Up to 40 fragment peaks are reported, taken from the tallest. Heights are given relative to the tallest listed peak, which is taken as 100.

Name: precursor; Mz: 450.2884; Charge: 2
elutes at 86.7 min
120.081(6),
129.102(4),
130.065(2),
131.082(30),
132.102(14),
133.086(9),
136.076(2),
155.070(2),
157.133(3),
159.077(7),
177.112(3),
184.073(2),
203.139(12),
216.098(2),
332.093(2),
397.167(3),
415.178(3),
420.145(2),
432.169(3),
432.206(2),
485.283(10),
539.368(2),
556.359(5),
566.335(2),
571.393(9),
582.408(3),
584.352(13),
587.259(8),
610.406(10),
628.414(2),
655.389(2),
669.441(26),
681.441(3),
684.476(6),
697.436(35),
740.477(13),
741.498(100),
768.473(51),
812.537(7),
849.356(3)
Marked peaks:
m/z 131.082: a2
m/z 132.102: y1
m/z 159.077: b2
m/z 203.139: y2
m/z 216.098: b3
m/z 485.283: b5
m/z 556.359: a6
m/z 566.335: b6-H2O
m/z 571.393: y5
m/z 584.352: b6
m/z 669.441: a7
m/z 684.476: y6
m/z 697.436: b7
m/z 740.477: a8
m/z 741.498: y7
m/z 768.473: b8
m/z 812.537: y8
Best hit: SAGLRVLAL - confident, 99%
Mods: none
Precursor error: +2.5 ppm
Bonds covered: 8 of 8
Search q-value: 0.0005
From protein: Calcium-transporting ATPase type 2C member 1 (ATP2C1, P98194)
Location: 519-527
Organism: Homo sapiens
Observed mass: 898.562 Da
Order taken from the database: none

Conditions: The specimen is from Homo sapiens. Conditions of this sample: material: primary tumor tissue (colon); clinical group: colorectal signet ring cell carcinoma; extract: HLA class I peptides (W6/32 immunoprecipitation). No protease was added before measurement. Run on Orbitrap Ascend.